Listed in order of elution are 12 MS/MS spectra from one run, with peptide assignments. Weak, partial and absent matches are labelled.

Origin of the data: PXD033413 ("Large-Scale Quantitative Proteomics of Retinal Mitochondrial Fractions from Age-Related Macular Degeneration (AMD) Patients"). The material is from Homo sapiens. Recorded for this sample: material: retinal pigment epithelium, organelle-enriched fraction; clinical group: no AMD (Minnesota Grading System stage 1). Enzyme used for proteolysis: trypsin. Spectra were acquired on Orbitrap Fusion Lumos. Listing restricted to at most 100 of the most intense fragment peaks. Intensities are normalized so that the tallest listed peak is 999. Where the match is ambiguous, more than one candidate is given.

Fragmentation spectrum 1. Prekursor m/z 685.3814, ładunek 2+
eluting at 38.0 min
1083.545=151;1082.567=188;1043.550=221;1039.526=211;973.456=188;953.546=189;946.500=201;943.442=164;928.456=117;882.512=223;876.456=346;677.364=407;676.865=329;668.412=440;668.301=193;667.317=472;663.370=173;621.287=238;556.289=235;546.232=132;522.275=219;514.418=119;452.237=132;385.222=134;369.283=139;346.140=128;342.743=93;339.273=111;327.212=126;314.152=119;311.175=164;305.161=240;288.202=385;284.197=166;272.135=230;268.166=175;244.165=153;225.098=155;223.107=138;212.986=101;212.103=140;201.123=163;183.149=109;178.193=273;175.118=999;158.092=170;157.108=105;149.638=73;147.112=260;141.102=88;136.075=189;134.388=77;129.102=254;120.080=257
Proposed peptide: RAVPPTPAYELR
Confidence in the match: probable, 90%
Calculated mass: 1368.7514 Da
Precursor mass error: -2.3 ppm
Explained intensity: 33%
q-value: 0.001
Fragment matches:
136.075,imm(Y)
157.108,y1-H2O
158.092,y1-NH3
175.118,y1
268.166,internal-AVP
288.202,y2
327.212,b3
522.275,y9(2+)
676.865,p-NH3(2+)
677.364,p-NH3(2+) iso1
946.500,y8
1043.550,y9
1082.567,b10

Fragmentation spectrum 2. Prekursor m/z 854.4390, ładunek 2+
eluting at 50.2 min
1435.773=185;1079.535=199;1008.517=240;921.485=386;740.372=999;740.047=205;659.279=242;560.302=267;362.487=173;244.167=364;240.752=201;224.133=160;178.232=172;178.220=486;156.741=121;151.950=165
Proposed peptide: ALSGGGSVASPPPSPAMPK
Confidence in the match: possible, 60%
Also possible: other, possible, 40%
Fragment matches:
244.167,y2
921.485,y9
1008.517,y10
1079.535,y11

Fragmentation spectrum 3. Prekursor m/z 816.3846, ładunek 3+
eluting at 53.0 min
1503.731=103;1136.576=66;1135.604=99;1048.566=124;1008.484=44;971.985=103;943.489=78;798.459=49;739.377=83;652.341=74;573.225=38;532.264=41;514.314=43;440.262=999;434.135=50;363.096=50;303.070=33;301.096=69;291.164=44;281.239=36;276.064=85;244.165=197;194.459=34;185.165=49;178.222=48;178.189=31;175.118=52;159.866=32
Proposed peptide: ASC[Carbamidomethyl]DAGPMVASHQSPLVSPDPPAR
Confidence in the match: probable, 90%
Calculated mass: 2446.1369 Da
Precursor mass error: -2.0 ppm
Explained intensity: 68%
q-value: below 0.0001
Fragment matches:
175.118,y1
276.064,internal-C[Carbamidomethyl]D
301.096,b3-H2O
363.096,internal-SC[Carbamidomethyl]D
434.135,b4
440.262,y4
652.341,y6
739.377,y7
943.489,y18(2+)
971.985,y19(2+)
1048.566,y10
1135.604,y11

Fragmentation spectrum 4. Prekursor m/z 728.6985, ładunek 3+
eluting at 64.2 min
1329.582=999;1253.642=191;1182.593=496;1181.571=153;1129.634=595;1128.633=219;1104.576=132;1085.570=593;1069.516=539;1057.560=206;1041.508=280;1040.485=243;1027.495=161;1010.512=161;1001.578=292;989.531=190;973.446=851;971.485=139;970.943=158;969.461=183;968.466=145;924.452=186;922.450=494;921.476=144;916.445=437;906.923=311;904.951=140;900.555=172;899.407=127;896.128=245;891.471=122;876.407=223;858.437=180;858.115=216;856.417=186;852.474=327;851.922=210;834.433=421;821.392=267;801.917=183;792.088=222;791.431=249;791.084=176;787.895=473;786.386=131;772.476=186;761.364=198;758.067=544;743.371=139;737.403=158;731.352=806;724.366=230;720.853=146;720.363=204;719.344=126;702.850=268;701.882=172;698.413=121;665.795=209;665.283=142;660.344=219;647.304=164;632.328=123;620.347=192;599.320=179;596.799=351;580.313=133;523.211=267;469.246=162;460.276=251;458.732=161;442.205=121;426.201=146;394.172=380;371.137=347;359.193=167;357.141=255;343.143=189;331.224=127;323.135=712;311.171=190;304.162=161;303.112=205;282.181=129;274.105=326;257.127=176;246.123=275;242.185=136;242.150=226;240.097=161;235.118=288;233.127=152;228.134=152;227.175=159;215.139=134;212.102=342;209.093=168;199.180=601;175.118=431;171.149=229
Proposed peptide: LLQQMLKPGSDPDEGDEALK
Confidence in the match: probable, 90%
Calculated mass: 2183.0780 Da
Precursor mass error: -2.0 ppm
Explained intensity: 17%
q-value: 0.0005
Fragment matches:
199.180,a2
227.175,b2
242.185,y2-H2O
460.276,y4
632.328,y6
665.283,y13(2+)
743.371,y7-H2O
761.364,y7
876.407,y8
906.923,y17-NH3(2+)
970.943,y18-NH3(2+)
973.446,y9
1027.495,y19-NH3(2+)
1329.582,y13

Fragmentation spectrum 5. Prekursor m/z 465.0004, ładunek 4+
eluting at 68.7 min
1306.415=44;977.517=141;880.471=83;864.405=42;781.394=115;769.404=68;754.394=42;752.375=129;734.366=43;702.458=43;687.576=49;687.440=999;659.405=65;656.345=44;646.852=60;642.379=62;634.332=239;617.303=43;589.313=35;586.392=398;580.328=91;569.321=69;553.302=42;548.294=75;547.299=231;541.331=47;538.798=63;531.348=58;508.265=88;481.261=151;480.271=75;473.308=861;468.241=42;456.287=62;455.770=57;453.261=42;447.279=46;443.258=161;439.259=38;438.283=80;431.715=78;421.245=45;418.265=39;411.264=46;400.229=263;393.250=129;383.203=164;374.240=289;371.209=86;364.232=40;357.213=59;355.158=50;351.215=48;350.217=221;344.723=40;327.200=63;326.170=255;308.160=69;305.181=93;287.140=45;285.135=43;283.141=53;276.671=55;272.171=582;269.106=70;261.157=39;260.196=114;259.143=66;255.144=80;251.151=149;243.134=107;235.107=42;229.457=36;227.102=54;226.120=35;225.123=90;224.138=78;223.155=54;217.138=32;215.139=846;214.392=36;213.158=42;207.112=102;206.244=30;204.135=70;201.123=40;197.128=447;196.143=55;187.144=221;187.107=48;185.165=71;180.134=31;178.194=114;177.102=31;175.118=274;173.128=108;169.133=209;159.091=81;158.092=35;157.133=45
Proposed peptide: VLHMVGDKPVFSFQPR
Confidence in the match: confident, 99%
Calculated mass: 1855.9767 Da
Precursor mass error: -2.3 ppm
Explained intensity: 27%
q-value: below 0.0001
Fragment matches:
158.092,y1-NH3
175.118,y1
185.165,a2
213.158,b2
255.144,y2-NH3
272.171,y2
350.217,b3
383.203,y3-NH3
400.229,y3
453.261,a4
481.261,b4
538.798,b10(2+)
547.299,y4
553.302,y9(2+)
580.328,b5
617.303,y5-NH3
634.332,y5
646.852,b12-H2O(2+)
734.366,b7-H2O
752.375,b7
754.394,y13(2+)
781.394,y6
880.471,b8
977.517,b9

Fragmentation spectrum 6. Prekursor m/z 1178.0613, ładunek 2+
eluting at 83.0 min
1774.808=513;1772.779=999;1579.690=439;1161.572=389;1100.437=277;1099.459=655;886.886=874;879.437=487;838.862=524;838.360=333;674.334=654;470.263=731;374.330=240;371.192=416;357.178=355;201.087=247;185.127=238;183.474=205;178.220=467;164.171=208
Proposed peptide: AIVDALPPPC[Carbamidomethyl]ESAC[Carbamidomethyl]TVPTDVDK
Confidence in the match: possible, 60%
Also possible: other, possible, 40%
Fragment matches:
185.127,b2
470.263,b5
674.334,y6
838.360,y15(2+)
838.862,y15(2+) iso1
886.886,y16(2+)
1772.779,y16

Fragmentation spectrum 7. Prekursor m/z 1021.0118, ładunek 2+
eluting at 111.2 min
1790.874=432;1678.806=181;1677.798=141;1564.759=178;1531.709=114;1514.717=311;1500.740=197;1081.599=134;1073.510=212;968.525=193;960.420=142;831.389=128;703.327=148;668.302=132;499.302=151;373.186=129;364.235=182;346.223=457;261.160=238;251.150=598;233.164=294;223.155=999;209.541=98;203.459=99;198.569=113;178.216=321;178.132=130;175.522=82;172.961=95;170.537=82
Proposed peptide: HILYGC[Carbamidomethyl]SELFNATQFIK
Confidence in the match: probable, 90%
Calculated mass: 2040.0139 Da
Precursor mass error: -2.4 ppm
Explained intensity: 71%
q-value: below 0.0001
Fragment matches:
223.155,a2
233.164,internal-LF-CO
251.150,b2
261.160,internal-LF
346.223,b3-H2O
364.235,b3
703.327,b12(2+)
831.389,b7
960.420,b8
968.525,y8
1073.510,b9
1081.599,y9
1514.717,y13
1677.798,y14
1678.806,y14 iso1
1790.874,y15

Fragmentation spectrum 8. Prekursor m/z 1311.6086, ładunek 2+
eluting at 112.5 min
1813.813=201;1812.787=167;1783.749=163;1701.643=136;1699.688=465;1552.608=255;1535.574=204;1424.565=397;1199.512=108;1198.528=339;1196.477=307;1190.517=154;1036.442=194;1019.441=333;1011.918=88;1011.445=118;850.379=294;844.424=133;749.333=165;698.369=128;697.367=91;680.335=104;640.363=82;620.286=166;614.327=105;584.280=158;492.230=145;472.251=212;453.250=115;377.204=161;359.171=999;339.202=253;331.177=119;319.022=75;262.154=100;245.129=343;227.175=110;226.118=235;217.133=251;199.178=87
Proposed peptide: LLPFNPQLFQNNC[Carbamidomethyl]GETEQDTEK
Confidence in the match: confident, 99%
Calculated mass: 2621.2068 Da
Precursor mass error: -1.6 ppm
Explained intensity: 75%
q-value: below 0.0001
Fragment matches:
199.178,a2
217.133,internal-PF-CO
226.118,internal-PQ
227.175,b2
245.129,internal-PF
339.202,internal-PQL
359.171,internal-PFN
377.204,y3
492.230,y4
584.280,internal-PFNPQ
614.327,internal-PQLFQ
620.286,y5
697.367,internal-PFNPQL
749.333,y6
850.379,y7
1019.441,y17(2+)
1036.442,y9
1196.477,y10
1198.528,y20(2+)
1424.565,y12
1535.574,y13-NH3
1552.608,y13
1699.688,y14
1812.787,y15

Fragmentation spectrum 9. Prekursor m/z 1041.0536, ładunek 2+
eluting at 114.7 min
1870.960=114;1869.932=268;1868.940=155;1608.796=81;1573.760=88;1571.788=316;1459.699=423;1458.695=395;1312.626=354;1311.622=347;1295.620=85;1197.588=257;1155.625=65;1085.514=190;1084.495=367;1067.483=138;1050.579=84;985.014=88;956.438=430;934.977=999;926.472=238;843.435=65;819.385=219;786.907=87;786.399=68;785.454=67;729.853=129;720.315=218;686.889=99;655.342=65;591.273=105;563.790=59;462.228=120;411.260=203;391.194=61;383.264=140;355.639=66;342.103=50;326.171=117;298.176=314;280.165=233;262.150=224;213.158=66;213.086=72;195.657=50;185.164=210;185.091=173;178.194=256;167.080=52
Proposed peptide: IVPSLLFNLQHVEEAESR
Confidence in the match: confident, 99%
Calculated mass: 2080.0953 Da
Precursor mass error: -1.3 ppm
Explained intensity: 79%
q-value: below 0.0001
Fragment matches:
167.080,internal-PS-H2O
185.091,internal-PS
185.164,a2
213.158,b2
262.150,y2
280.165,internal-PSL-H2O
298.176,internal-PSL
391.194,y3
411.260,internal-PSLL
462.228,y4
591.273,y5
720.315,y6
729.853,y12(2+)
786.399,y13(2+)
786.907,y13(2+) iso1
819.385,y7
926.472,y16-NH3(2+)
934.977,y16(2+)
956.438,y8
1067.483,y9-NH3
1084.495,y9
1197.588,y10
1311.622,y11
1312.626,y11 iso1
1458.695,y12
1459.699,y12 iso1
1571.788,y13
1868.940,y16
1869.932,y16 iso1

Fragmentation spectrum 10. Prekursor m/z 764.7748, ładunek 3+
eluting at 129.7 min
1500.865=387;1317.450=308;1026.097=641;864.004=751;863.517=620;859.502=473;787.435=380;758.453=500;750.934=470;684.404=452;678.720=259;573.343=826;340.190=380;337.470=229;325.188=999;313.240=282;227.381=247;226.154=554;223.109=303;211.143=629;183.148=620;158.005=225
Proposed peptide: [Acetyl]-SLPLNPKPFLNGLTGKPVMVK
Confidence in the match: probable, 90%
Calculated mass: 2291.3075 Da
Precursor mass error: -2.2 ppm
Explained intensity: 69%
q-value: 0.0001
Fragment matches:
183.148,internal-LP-CO
211.143,internal-LP
226.154,internal-PK
325.188,internal-PLN
340.190,b3
573.343,y5
684.404,y6-NH3
750.934,y14(2+)
758.453,y7
787.435,b15-H2O(2+)
859.502,y8
863.517,y16(2+)
1500.865,y14

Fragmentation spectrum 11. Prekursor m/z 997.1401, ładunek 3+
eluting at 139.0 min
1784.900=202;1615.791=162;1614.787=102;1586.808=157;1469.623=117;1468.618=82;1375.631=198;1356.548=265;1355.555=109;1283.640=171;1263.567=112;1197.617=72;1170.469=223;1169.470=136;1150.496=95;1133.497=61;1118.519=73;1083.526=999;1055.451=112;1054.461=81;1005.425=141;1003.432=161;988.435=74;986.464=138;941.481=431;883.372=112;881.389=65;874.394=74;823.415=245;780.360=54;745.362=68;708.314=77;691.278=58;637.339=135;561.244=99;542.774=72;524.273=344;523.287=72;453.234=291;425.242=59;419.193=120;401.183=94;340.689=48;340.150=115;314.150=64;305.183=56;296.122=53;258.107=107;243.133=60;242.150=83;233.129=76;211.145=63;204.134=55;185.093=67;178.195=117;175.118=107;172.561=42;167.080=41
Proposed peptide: LEKDMQEMLQEPSFSLPYWNFATGK
Confidence in the match: confident, 99%
Calculated mass: 2988.4038 Da
Precursor mass error: -1.8 ppm
Explained intensity: 40%
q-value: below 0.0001
Fragment matches:
204.134,y2
243.133,b2
305.183,y3
419.193,internal-PSFS
523.287,y5
561.244,internal-PYWN
637.339,y6
708.314,internal-PYWNF
745.362,b6
780.360,b13(2+)
823.415,y7
874.394,b7
986.464,y8
1005.425,b8
1083.526,y9
1118.519,b9
1283.640,y11
1375.631,b11
1614.787,y14
1615.791,y14 iso1

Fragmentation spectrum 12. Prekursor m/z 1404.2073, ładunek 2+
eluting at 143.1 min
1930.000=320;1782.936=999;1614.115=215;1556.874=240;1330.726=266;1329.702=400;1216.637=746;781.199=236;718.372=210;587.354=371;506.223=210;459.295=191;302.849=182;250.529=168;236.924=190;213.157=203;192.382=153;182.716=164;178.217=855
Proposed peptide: VLLDNYC[Carbamidomethyl]FPENLLGMQEAIQQAIK
Confidence in the match: probable, 90%
Calculated mass: 2806.4034 Da
Precursor mass error: -1.2 ppm
Explained intensity: 62%
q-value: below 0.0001
Fragment matches:
213.157,b2
459.295,y4
506.223,internal-LDNY
587.354,y5
718.372,b6
1216.637,y11
1329.702,y12
1556.874,y14
1782.936,y16
1930.000,y17